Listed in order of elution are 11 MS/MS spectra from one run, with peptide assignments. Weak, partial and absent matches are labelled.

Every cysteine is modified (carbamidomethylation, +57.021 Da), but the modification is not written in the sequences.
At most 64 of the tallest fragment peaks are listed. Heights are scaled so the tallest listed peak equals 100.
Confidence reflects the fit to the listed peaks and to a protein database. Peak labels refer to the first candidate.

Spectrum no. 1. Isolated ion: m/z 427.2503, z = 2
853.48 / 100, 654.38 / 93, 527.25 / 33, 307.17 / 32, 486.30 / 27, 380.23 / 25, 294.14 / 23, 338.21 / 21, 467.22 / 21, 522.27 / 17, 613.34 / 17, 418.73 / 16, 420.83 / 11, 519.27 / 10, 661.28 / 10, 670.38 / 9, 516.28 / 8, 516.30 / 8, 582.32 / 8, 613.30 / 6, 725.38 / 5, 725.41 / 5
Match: not identified

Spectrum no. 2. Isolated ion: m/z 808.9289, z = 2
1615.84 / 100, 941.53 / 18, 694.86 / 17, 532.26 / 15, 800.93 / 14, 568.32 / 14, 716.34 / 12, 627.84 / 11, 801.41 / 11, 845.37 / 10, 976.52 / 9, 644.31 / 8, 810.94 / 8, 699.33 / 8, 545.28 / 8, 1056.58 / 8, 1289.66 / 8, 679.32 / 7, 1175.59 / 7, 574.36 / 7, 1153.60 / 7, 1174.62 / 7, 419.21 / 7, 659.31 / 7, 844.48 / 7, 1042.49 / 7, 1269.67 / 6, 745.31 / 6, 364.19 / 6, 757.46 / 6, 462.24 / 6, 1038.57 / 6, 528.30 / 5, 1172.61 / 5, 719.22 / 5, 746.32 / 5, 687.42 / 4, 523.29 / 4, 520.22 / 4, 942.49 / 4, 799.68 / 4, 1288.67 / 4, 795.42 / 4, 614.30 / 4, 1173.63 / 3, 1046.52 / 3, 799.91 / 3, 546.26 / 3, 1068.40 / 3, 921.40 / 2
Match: unknown

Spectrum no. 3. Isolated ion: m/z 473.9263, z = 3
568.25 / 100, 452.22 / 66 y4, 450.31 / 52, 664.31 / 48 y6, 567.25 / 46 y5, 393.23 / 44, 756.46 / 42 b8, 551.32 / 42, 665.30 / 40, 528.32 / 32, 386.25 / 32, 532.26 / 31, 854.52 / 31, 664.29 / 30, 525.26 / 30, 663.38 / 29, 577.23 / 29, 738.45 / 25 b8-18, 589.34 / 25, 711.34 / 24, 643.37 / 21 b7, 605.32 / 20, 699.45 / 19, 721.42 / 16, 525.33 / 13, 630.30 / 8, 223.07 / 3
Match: KSGILSGLPDGYGR 0.90
Theoretical neutral mass: 1418.7518 Da
Precursor mass error: +3.7 ppm
Matched intensity: 28%
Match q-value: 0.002
Stretches of unproven order: K1-G7, G11-R14

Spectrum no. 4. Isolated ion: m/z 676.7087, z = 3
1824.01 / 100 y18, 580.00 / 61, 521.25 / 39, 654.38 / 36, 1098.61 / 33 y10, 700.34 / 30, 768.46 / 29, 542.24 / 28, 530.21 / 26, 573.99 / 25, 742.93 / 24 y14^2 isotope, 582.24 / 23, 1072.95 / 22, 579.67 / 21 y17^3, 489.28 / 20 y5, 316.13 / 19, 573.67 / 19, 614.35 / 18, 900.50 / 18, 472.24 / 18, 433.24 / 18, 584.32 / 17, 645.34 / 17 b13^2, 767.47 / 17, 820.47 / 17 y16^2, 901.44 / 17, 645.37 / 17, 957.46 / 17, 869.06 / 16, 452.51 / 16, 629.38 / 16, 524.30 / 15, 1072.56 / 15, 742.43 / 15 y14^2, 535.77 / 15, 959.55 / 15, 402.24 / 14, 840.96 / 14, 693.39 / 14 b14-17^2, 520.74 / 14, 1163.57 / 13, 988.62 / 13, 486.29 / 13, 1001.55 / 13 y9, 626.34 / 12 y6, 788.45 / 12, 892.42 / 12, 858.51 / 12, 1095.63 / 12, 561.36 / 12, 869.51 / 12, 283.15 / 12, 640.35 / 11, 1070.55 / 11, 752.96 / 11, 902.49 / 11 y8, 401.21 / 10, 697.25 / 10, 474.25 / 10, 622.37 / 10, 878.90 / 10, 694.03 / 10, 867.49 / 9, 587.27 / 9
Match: GFSPGVVTGKPVYLHGSLGR 0.90
Theoretical neutral mass: 2027.0952 Da
Precursor mass error: +4.4 ppm
Matched intensity: 25%
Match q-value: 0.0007
Source protein: Glutamate dehydrogenase (CHLRE_05g232150v5, A0A2K3DS23)
Taxon: Chlamydomonas reinhardtii
Stretches of unproven order: G1-F2, G5-V6, V7-K10, G16-R20

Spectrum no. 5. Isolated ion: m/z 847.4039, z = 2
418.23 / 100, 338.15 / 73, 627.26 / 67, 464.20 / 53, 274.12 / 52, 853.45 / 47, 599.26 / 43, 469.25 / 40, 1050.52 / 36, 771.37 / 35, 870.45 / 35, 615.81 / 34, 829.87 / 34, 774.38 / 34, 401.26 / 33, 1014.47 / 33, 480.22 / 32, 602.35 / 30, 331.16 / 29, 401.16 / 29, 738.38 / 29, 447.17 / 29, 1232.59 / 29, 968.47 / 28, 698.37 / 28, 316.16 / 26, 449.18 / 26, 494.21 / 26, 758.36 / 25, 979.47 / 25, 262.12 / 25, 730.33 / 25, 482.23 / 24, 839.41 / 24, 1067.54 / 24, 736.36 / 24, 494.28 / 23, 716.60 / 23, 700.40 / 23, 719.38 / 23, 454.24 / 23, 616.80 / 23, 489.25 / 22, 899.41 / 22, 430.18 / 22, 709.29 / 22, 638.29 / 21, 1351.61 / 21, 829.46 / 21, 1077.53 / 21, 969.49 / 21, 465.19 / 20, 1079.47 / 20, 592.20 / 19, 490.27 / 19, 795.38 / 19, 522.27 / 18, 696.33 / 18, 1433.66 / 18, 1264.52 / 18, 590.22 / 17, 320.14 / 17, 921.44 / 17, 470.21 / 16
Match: unknown

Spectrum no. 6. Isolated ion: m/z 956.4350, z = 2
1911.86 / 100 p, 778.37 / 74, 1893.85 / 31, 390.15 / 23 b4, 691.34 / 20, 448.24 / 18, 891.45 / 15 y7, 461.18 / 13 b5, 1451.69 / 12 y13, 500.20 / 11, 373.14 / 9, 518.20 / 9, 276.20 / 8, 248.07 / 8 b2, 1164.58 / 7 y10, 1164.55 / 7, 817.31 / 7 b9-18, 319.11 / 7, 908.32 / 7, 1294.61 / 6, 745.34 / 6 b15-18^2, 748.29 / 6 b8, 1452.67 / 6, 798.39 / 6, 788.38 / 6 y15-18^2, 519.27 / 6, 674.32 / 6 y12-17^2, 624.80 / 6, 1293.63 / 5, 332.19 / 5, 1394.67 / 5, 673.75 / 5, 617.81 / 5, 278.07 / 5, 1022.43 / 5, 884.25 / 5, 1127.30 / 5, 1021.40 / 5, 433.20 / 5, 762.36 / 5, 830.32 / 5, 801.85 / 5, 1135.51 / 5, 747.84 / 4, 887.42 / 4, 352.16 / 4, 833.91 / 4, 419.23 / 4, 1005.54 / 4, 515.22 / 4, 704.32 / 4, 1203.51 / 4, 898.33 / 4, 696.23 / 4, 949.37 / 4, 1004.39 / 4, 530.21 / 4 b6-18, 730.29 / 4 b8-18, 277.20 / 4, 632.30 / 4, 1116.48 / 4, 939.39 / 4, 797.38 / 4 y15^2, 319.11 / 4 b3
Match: CSAAASEASVSCVRATER 0.90
Theoretical neutral mass: 1910.8575 Da
Precursor mass error: -1.1 ppm
Matched intensity: 38%
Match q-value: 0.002
Source protein: Protein SirB1 N-terminal domain-containing protein (CHLRE_14g621850v5, A0A2K3CY09)
Taxon: Chlamydomonas reinhardtii
Stretches of unproven order: C1-S2, S6-A8, S9-S11, C12-R18

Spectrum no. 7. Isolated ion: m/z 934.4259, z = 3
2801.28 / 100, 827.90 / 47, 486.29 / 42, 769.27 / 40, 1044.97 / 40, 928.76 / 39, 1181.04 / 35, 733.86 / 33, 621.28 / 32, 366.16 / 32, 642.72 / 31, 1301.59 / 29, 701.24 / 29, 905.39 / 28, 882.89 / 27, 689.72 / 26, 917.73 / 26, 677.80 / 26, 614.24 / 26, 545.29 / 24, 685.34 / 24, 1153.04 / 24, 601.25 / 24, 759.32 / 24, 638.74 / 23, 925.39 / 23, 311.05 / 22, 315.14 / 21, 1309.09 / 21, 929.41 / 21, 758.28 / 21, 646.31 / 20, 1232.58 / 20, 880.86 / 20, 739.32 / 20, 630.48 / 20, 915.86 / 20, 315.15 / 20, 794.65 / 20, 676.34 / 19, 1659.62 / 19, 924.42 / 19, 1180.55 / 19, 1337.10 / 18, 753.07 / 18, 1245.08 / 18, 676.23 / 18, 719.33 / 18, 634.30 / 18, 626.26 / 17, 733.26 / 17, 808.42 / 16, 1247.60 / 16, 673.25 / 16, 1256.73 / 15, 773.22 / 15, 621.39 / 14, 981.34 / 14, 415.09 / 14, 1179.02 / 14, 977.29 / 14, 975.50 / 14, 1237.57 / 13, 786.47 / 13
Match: not identified

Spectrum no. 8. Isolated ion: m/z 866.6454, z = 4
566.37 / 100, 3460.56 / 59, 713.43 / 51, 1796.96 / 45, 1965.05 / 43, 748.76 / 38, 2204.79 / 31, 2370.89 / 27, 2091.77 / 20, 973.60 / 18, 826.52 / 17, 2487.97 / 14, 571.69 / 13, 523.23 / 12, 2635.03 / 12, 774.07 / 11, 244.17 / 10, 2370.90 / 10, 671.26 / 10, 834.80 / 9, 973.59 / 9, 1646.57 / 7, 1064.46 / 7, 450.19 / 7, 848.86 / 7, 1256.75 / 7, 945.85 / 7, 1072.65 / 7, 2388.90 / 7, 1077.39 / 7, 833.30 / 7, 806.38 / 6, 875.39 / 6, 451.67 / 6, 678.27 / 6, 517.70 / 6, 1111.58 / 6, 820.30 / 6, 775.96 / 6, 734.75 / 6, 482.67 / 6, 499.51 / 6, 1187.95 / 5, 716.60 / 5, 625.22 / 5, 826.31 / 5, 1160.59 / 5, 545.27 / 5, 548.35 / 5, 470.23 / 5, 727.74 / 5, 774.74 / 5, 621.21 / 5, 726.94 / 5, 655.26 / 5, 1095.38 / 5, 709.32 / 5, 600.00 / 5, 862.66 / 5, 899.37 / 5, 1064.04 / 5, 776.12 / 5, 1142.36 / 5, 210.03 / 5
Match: not identified

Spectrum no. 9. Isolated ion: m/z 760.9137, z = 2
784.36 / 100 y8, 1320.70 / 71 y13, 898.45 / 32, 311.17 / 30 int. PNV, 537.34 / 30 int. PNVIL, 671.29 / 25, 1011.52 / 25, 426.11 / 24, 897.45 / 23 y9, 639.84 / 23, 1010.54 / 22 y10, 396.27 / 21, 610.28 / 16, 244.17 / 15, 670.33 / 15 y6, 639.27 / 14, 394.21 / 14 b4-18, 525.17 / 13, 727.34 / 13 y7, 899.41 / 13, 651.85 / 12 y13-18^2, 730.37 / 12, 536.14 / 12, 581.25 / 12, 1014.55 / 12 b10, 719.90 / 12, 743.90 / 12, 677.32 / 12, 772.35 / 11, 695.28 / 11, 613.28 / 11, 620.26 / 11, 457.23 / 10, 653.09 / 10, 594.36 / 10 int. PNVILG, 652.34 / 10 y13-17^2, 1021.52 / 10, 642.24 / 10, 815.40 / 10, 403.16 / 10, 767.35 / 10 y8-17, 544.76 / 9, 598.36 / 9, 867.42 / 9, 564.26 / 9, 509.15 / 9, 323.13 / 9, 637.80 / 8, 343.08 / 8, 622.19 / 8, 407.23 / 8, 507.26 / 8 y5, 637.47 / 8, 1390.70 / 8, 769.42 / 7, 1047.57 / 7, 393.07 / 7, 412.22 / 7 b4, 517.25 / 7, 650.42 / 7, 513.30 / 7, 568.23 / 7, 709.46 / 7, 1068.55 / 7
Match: SLPNVILGGYGMTAK 0.99
Theoretical neutral mass: 1519.8069 Da
Precursor mass error: +3.9 ppm
Matched intensity: 41%
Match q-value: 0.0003
Source protein: NAD(P) transhydrogenase, mitochondrial (CHLRE_01g054500v5, A8JCP5)
Taxon: Chlamydomonas reinhardtii
Stretches of unproven order: S1-L2, P3-N4, G11-K15

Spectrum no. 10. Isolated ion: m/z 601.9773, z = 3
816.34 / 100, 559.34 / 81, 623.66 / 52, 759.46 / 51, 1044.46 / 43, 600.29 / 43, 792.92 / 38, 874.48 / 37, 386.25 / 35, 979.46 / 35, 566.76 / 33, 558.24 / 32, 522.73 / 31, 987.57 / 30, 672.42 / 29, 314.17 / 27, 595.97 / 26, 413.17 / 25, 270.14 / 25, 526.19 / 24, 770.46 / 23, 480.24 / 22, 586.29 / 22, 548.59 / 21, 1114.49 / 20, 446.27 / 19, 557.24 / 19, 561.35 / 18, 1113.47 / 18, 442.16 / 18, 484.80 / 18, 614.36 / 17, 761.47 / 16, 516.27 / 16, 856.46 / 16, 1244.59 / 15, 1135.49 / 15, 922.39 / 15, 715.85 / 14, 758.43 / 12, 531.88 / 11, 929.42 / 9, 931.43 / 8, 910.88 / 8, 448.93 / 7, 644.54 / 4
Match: no confident match

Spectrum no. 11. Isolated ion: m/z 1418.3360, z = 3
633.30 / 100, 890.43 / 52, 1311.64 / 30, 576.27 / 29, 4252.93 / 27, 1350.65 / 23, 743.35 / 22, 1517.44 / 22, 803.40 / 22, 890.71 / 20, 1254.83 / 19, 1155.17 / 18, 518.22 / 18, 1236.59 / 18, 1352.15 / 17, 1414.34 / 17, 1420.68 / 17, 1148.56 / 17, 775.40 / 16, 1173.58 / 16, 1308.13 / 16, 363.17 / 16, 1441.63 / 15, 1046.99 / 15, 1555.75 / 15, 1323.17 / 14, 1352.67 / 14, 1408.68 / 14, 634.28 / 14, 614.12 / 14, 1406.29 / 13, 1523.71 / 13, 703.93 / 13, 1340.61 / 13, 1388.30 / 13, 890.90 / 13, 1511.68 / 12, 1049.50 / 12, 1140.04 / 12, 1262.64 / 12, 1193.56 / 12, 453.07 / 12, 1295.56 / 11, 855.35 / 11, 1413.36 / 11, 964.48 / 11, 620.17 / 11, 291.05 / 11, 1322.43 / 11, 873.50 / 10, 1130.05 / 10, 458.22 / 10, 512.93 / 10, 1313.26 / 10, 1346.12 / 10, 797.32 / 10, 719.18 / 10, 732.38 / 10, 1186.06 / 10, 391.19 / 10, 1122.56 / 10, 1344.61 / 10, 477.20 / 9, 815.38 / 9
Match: none found

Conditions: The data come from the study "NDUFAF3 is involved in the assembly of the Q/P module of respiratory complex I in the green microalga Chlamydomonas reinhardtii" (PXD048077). Material from Chlamydomonas reinhardtii was analysed. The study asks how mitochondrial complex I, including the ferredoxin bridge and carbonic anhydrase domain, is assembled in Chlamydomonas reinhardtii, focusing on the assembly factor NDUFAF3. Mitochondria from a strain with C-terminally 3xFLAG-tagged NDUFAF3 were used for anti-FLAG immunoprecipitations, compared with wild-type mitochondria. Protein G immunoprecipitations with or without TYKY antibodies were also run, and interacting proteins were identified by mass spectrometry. Protease for the digest: trypsin. Instrument for these spectra: Q Exactive.